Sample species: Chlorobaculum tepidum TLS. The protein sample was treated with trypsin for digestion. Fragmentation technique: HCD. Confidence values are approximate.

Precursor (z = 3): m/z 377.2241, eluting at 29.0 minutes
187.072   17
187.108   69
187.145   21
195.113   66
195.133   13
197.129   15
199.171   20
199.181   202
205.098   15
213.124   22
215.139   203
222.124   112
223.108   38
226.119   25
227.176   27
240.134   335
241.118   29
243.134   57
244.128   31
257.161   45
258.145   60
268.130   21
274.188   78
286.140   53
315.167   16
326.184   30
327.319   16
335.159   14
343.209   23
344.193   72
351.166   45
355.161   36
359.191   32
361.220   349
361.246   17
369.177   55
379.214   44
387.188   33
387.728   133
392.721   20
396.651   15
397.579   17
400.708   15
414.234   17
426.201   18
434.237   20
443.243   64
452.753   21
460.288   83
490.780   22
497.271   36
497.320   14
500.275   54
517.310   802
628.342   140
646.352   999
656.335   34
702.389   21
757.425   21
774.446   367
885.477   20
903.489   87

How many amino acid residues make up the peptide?
10 amino acid residues.

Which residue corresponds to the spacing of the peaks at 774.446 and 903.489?
The match is glutamate (E): gap 129.043, residue mass 129.043.

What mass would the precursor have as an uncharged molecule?
Taking the proton mass 1.00728 off the m/z and then multiplying by 3 gives 1128.650 Da.

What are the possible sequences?
  ILEKEGVSVR, 99%

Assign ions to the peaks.
646.352,y6
517.310,y5
774.446,y7
361.220,y3
240.134,internal EK-H2O
215.139,internal LE-CO
199.181,a2
628.342,y6-H2O
387.728,y7^2+
903.489,y8
460.288,y4
274.188,y2
344.193,y3-NH3
187.108,internal VS
443.243,y8-H2O^2+
258.145,internal EK
243.134,internal LE
369.177,internal EKE-H2O
500.275,internal LEKE
286.140,internal EGV
257.161,y2-NH3
379.214,y7-NH3^2+
387.188,internal EKE
244.128,internal GVS
227.176,b2
226.119,internal GVS-H2O
343.209,y3-H2O
268.130,internal EGV-H2O
757.425,y7-NH3
885.477,y8-H2O
414.234,internal KEGV
187.072,internal EG
315.167,y6-NH3^2+

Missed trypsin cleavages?
1, C-terminal to K4.

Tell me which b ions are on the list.
b2.

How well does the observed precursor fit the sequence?
With a calculated m/z of 377.2240, the error comes to +0.2 ppm.

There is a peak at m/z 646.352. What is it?
m/z 646.352 is labelled y6, which refers to the last 6 residues (EGVSVR), charge 1+.